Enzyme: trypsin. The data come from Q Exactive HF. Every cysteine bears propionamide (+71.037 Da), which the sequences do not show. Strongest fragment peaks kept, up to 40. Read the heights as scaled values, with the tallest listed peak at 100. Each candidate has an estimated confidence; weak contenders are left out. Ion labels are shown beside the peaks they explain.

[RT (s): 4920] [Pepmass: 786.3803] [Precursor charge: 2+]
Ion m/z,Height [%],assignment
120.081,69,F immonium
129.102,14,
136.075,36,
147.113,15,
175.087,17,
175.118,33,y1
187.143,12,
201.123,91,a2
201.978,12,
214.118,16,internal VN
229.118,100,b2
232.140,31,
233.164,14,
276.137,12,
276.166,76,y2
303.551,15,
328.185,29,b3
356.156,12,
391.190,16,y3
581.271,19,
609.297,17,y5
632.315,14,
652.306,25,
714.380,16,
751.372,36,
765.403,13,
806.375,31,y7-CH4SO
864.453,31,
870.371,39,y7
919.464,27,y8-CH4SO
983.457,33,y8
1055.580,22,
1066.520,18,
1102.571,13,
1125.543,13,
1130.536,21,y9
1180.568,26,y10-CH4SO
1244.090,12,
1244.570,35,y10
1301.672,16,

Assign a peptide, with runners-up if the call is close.
DLVNFINM[Oxidation]FADTR
Est. probability: 99%
Competing matches: -

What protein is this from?
HECT-type E3 ubiquitin transferase (HECW1, F1N0L0), residues 994 to 1006.